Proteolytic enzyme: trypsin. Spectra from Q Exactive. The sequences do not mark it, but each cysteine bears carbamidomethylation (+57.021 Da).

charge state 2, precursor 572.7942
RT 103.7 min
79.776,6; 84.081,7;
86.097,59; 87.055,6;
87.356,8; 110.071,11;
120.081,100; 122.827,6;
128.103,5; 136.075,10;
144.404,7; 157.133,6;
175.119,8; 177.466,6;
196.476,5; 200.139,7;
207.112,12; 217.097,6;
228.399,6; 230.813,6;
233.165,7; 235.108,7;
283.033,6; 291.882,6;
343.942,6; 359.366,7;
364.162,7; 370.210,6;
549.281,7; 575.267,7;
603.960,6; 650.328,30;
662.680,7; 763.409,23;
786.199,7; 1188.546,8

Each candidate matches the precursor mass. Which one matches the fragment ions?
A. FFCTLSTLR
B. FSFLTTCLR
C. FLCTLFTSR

B - FSFLTTCLR. Looking at matched b and y ions, we get 1 for A, 5 for B and 1 for C.

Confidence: 0.99
Ions assigned: 86.097 (L/I immonium), 120.081 (F immonium), 175.119 (y1), 207.112 (a2), 217.097 (b2-H2O), 235.108 (b2), 364.162 (b3-H2O), 549.281 (y4), 650.328 (y5), 763.409 (y6)